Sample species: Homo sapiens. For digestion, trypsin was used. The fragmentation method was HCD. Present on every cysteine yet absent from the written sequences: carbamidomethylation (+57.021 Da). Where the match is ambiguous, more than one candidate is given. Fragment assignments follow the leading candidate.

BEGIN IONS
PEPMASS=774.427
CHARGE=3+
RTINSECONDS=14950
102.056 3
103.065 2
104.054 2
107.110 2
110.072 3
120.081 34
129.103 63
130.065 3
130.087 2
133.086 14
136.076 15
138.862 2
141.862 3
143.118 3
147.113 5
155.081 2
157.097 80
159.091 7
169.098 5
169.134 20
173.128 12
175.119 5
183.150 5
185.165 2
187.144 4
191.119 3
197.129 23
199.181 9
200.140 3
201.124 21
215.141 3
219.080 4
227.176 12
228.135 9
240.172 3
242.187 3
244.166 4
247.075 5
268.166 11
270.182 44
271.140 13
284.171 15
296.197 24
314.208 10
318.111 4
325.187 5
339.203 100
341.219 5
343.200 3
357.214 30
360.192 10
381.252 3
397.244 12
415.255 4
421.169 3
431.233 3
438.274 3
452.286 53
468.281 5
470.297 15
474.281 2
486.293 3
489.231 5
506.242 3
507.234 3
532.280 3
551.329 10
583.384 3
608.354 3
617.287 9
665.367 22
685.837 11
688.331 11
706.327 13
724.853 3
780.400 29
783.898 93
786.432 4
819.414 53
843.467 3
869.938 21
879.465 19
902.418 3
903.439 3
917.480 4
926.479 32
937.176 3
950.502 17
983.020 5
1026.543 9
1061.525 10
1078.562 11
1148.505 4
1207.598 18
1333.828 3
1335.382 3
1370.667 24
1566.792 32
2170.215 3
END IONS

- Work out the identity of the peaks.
  E immonium at 102.06, H immonium at 110.07, a1 at 129.10, y1-NH3 at 130.09, Y immonium at 136.08, y1 at 147.11, int GP at 155.08, b1 at 157.10, int AP at 169.10, int PV-CO at 169.13, int IS-CO at 173.13, int LT-CO at 187.14, int PV at 197.13, int LL-CO at 199.18, int IS at 201.12, int LT at 215.14, int LL at 227.18, a2 at 242.19, int APV at 268.17, b2 at 270.18, y2 at 284.17, int ISL-H2O at 296.20, int ISL at 314.21, int GPGL at 325.19, b3-H2O at 339.20, b3 at 357.21, int PVY at 360.19, int SLLT at 415.26, int YEQ at 421.17, y9-H2O 2+ at 431.23, b4-H2O at 452.29, b4 at 470.30, int PVYE at 489.23, y5 at 551.33, b5 at 583.38, y6 at 608.35, y7 at 665.37, y13 2+ at 685.84, int PVYEQA at 688.33, y8 at 780.40, y15 2+ at 783.90, y16 2+ at 819.41, y17 2+ at 869.94, y9 at 879.47, y18-H2O 2+ at 917.48, y18 2+ at 926.48, y10 at 950.50, y19 2+ at 983.02, y20 2+ at 1026.54, y11-NH3 at 1061.53, y11 at 1078.56, y12 at 1207.60, y13 at 1370.67, y15 at 1566.79

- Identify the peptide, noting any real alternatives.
    [Carbamyl]-LISLLTAPVYEQAVDGGPGLHK (99%)

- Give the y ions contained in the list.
  y1, y2, y5, y6, y7, y8, y9, y10, y11, y12, y13, y15, y16, y17, y18, y19 and y20.

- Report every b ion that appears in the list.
  b1, b2, b3, b4 and b5.